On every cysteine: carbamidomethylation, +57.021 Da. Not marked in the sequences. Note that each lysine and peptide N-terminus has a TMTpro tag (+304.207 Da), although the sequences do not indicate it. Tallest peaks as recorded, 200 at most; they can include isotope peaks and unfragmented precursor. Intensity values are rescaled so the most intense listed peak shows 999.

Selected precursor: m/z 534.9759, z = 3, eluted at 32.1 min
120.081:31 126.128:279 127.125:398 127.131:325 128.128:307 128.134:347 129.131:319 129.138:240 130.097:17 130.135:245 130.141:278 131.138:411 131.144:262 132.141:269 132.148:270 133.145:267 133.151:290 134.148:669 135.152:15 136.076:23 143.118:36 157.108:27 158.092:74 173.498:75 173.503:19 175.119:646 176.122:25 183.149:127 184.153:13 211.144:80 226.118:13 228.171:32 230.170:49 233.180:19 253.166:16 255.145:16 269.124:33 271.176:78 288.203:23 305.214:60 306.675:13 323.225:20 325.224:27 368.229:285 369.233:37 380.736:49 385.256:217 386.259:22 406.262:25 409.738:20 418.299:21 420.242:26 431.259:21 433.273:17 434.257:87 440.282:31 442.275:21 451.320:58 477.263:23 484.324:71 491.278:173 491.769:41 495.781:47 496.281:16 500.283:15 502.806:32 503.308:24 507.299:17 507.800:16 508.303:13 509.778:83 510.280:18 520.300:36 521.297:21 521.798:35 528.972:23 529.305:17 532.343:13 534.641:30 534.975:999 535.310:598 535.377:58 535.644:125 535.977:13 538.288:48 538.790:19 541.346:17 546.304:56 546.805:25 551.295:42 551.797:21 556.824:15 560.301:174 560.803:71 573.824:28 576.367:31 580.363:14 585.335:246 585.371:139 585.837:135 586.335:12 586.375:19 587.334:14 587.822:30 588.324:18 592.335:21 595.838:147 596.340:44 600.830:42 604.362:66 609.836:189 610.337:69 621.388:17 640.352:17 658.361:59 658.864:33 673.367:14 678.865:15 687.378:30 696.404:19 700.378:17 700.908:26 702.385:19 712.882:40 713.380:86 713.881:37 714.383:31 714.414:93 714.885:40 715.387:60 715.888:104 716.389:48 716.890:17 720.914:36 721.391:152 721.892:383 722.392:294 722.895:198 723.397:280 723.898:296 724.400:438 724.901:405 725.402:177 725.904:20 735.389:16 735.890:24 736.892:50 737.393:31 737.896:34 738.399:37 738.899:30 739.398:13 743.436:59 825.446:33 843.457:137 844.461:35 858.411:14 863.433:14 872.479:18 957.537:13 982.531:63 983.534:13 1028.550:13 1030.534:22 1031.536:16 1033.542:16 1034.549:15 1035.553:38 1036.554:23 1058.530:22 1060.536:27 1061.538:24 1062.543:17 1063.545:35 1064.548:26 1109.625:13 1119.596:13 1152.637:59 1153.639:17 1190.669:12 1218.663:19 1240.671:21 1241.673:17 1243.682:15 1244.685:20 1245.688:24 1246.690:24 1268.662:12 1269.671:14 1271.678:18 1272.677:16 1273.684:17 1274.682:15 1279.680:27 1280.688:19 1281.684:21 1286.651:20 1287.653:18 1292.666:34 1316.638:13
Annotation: y1 at 175.119, y2 at 288.203, y3 at 385.256, y4 at 484.324, y5 at 585.371, y6 at 714.414, y7 at 843.457, y8²⁺ at 500.283, y9²⁺ at 556.824, y10²⁺ at 585.335, b1 at 434.257, b2 at 491.278, b3 at 604.362, b4²⁺ at 380.736, b6²⁺ at 509.778, b7 at 1119.596, b7²⁺ at 560.301, b8 at 1218.663, b8²⁺ at 609.836, b9²⁺ at 658.361, y1-H2O at 157.108, y1-NH3 at 158.092, y2-NH3 at 271.176, y3-NH3 at 368.229, y6-H2O at 696.404, y7-H2O at 825.446, y8-NH3 at 982.531, y8-NH3²⁺ at 491.769, y10-NH3 at 1152.637, b4-NH3 at 743.436, b5-NH3 at 872.479, b7-H2O²⁺ at 551.295, b8-H2O²⁺ at 600.830, a1 at 406.262, a3 at 576.367, a8 at 1190.669, precursor-H2O³⁺ at 528.972, precursor³⁺ at 534.975, PL-CO internal at 183.149, PL internal at 211.144, intact tag at 305.214, reporter ion at 126.128, reporter ion at 127.125, reporter ion at 127.131, reporter ion at 128.128, reporter ion at 128.134, reporter ion at 129.131, reporter ion at 129.138, reporter ion at 130.135, reporter ion at 130.141, reporter ion at 131.138, reporter ion at 131.144, reporter ion at 132.141, reporter ion at 132.148, reporter ion at 133.145, reporter ion at 133.151, reporter ion at 134.148, reporter ion at 135.152, y1 iso1 at 176.122, PL-CO internal iso1 at 184.153, y3-NH3 iso1 at 369.233, y3 iso1 at 386.259, b6²⁺ iso1 at 510.280, precursor-H2O³⁺ iso1 at 529.305, precursor³⁺ iso1 at 535.310, precursor³⁺ iso2 at 535.644, precursor³⁺ iso3 at 535.977, b7-H2O²⁺ iso1 at 551.797, b7²⁺ iso1 at 560.803, y10²⁺ iso1 at 585.837, y10²⁺ iso2 at 586.335, y5 iso1 at 586.375, b8²⁺ iso1 at 610.337, b9²⁺ iso1 at 658.864, y7 iso1 at 844.461, y8-NH3 iso1 at 983.534, y10-NH3 iso1 at 1153.639
Interpretation: EGIREETVPLR (confident, 99%)
Chemical formula: C63[13C]7H120N18[15N]2O22 | Precursor error: -0.2 ppm | Explained intensity: 66% | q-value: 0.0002 | Taxon: Rattus norvegicus | Neutral mass: 1601.906 Da | Stretches of unproven order: none

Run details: The sample is from Rattus norvegicus. Sample conditions: material: whole brain. Digestion of the proteins employed trypsin. The fragmentation method was HCD, and the measurements were made on Orbitrap Fusion.